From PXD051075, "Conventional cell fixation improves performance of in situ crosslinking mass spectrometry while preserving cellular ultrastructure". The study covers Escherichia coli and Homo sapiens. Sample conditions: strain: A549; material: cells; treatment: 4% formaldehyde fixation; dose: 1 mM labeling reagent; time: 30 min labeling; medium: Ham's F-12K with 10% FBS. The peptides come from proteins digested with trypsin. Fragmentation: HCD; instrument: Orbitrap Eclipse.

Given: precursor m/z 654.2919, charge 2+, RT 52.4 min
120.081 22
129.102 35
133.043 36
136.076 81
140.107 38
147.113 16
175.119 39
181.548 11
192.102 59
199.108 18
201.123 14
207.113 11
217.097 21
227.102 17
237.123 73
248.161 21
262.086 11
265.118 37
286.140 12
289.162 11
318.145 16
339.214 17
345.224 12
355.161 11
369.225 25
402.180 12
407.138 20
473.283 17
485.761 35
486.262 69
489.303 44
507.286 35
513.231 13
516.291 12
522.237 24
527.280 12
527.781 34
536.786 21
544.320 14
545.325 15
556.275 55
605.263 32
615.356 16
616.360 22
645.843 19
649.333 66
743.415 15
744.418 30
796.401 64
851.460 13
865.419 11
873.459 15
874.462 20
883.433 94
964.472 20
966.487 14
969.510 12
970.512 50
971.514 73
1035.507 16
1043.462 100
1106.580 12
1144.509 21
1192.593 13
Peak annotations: y1 (147.113), y2 (248.161), y4 (489.303), y5 (649.333), y6 (796.401), y7 (883.433), y8 (1043.462), y8^2 (522.237), y9 (1144.509), b2 (265.118), y1-H2O (129.102), y7-H2O (865.419), y8-H2O^2 (513.231), b3-H2O (407.138), a2 (237.123), int(C(+57.02)GK(+56.03)) (402.180), immonium F (120.081), immonium C(cam) (133.043), immonium Y (136.076)
Peptide candidates:
- YTC(+57.02)SFC(+57.02)GK(+56.03)TK | very likely
PTMs: carbamidomethylation on C3, carbamidomethylation on C6 and propionylation on K8 | Monoisotopic mass: 1306.5686 Da | Precursor error: +0.5 ppm | Cleavages seen: 8 of 9 | Order not shown by the fragments: G7-K8